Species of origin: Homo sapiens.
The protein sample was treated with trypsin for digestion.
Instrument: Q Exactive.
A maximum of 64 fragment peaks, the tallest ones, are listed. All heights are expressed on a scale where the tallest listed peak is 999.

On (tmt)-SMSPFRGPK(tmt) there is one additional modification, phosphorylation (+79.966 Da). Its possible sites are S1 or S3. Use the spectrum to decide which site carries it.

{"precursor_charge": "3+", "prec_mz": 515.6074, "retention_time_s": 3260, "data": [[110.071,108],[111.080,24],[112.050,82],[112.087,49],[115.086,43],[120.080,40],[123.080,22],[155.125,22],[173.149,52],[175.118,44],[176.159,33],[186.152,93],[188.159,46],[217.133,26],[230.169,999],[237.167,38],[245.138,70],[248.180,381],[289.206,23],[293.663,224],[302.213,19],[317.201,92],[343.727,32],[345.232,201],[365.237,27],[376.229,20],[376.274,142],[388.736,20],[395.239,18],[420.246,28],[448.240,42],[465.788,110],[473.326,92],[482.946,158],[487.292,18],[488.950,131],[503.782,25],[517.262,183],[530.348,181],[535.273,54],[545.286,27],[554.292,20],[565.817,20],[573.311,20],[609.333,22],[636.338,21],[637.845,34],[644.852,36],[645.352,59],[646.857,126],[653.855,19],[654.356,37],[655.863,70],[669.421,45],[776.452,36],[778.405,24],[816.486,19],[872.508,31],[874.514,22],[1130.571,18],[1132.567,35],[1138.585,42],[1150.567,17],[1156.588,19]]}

(tmt)-SMS(ph)PFRGPK(tmt), modified at S3. It is S3, and not S1, that fits b1 at 317.201 and b2 at 448.240.

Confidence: firm
Peak assignments:
- 112.087: R-NH3 immonium
- 120.080: F immonium
- 230.169: intact tag
- 237.167: y2++
- 289.206: a1
- 317.201: b1
- 343.727: y4++
- 376.274: y1
- 420.246: a2
- 448.240: b2
- 465.788: y6++
- 473.326: y2
- 482.946: precursor-H3PO4+++
- 517.262: b3-H3PO4
- 530.348: y3
- 565.817: y8-H3PO4++
- 669.421: y4-NH3
- 816.486: y5-NH3